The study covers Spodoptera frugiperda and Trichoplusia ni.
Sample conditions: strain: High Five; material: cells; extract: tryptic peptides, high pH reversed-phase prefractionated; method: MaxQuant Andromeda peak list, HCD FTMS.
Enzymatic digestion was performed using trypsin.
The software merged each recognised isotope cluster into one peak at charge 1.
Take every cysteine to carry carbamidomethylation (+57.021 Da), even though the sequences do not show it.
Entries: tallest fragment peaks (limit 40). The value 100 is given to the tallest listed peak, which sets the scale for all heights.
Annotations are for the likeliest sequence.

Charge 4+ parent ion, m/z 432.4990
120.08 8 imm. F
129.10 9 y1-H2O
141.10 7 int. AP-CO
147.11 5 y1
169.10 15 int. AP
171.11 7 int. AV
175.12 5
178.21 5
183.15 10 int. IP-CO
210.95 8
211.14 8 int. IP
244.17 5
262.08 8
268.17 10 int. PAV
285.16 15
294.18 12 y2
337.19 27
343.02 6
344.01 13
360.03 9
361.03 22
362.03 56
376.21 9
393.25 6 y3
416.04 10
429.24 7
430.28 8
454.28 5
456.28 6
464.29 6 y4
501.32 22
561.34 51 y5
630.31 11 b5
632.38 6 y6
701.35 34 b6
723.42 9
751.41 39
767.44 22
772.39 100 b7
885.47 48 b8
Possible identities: {"HLHNQAAIPLAPAVFK": "99%"}
Modifications: none
Molecular formula: C81H127N23O19
Monoisotopic mass: 1725.9679 Da
Share of listed intensity explained: 53%
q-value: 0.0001
Protein match: Proton-coupled amino acid transporter-like protein CG1139 isoform X1 (LOC118268686, A0A9R0D3U9)
Observed mass: 1725.967 Da